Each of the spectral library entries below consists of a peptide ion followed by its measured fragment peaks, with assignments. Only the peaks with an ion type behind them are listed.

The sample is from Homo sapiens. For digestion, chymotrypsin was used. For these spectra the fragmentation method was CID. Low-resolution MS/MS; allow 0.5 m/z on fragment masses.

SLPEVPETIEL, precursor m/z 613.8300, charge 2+
701.37 = 1000 y6
526.31 = 656 b5
702.36 = 236 y6 13C
527.28 = 126 b5 13C
508.32 = 107 b5-H2O
966.50 = 84 b9
1095.52 = 41 b10
409.25 = 35 b4-H2O
498.31 = 34 a5
800.41 = 33 y7
243.22 = 31 y2-H2O
967.51 = 26 b9 13C
261.17 = 26 y2
427.26 = 23 b4
752.36 = 23 b7
475.33 = 22 y4
853.42 = 16 b8
1096.52 = 14 b10 13C
948.47 = 13 b9-H2O
P(correct): 0.99